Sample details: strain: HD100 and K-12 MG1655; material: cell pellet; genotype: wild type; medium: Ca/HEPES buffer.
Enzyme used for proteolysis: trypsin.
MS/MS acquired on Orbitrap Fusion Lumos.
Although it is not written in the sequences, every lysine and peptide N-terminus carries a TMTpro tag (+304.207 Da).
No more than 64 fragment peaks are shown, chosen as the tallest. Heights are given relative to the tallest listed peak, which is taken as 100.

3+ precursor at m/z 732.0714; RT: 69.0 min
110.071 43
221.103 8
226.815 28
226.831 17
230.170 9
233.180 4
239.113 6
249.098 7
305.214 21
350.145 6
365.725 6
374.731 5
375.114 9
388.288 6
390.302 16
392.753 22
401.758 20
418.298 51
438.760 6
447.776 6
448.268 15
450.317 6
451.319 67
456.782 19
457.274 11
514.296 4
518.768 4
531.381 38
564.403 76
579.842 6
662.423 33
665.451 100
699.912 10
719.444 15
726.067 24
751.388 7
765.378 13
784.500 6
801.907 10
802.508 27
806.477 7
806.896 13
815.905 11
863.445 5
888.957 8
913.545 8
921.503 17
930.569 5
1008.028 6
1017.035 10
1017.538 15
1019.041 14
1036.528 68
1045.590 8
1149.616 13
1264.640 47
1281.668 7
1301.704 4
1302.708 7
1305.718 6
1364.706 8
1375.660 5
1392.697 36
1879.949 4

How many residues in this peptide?
Its length is 14 residues.

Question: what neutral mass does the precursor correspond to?
Multiplying (m/z − 1.00728) by 3 gives a neutral mass of 2193.192 Da.

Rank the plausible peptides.
ILMGSDDIDQHTLK (0.99)

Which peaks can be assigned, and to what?
110.071 [immonium H], 221.103 [int HT-H2O], 239.113 [int HT], 305.214 [intact tag], 375.114 [int GSDD], 390.302 [a1], 392.753 [y4-H2O^2+], 401.758 [y4^2+], 418.298 [b1], 451.319 [y1], 456.782 [y5-H2O^2+], 457.274 [y5-NH3^2+], 514.296 [y6-H2O^2+], 531.381 [b2], 564.403 [y2], 579.842 [y7^2+], 662.423 [b3], 665.451 [y3], 719.444 [b4], 726.067 [p-H2O^3+], 765.378 [b11^2+], 784.500 [y4-H2O], 802.508 [y4], 806.477 [b5], 806.896 [b12-H2O^2+], 815.905 [b12^2+], 863.445 [b13-H2O^2+], 888.957 [y13^2+], 913.545 [y5-NH3], 921.503 [b6], 930.569 [y5], 1036.528 [b7], 1045.590 [y6], 1149.616 [b8], 1264.640 [b9], 1364.706 [a10], 1375.660 [b10-NH3], 1392.697 [b10]